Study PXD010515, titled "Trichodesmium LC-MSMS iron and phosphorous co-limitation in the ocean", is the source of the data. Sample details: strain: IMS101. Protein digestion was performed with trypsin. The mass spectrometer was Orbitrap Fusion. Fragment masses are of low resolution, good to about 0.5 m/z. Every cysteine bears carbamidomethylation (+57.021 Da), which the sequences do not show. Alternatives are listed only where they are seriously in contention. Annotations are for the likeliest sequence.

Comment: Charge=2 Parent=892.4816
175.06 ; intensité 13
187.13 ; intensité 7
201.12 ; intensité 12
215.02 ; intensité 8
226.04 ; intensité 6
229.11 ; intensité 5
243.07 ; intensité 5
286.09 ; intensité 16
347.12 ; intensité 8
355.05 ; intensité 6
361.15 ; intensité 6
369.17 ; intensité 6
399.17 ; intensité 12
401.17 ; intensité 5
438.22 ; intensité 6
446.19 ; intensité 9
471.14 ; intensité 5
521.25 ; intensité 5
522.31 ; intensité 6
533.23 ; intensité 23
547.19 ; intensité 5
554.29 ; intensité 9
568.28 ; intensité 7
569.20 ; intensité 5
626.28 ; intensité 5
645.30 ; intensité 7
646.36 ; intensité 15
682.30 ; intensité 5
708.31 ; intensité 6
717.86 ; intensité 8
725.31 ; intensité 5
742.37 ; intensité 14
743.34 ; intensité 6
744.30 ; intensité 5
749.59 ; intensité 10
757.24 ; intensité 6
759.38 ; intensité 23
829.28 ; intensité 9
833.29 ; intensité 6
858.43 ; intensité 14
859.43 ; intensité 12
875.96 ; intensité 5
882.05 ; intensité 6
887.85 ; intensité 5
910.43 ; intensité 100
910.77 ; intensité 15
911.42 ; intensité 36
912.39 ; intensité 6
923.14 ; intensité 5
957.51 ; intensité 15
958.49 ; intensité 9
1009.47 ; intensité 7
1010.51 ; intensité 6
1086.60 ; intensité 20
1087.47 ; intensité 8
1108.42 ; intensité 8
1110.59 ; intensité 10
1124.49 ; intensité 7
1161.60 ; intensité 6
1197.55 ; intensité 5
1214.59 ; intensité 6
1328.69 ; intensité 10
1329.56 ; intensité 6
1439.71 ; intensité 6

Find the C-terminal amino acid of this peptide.
Arginine, i.e. R.

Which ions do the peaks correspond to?
175.06 = y1 +R | 347.12 = y3 +GD | 446.19 = y4 +V | 533.23 = y5 +S | 646.36 = y6 +L | 759.38 = y7 +L | 858.43 = y8 +V | 957.51 = y9 +V | 1086.60 = y10 +E | 1214.59 = y11 +Q | 1328.69 = y12 +N | 215.02 = b2 +DV | 742.37 = y7-NH3 | 1197.55 = y11-NH3 | 1439.71 = y13-NH3 | 438.22 = b4-H2O | 187.13 = a2 | 1110.59 = a10 | 743.34 = y7-NH3 isotope | 958.49 = y9 isotope | 1087.47 = y10 isotope | 1329.56 = y12 isotope

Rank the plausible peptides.
DVLQNQEVVLLSVGDR, confident

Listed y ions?
y1, y3, y4, y5, y6, y7, y8, y9, y10, y11 and y12.

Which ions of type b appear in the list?
b2.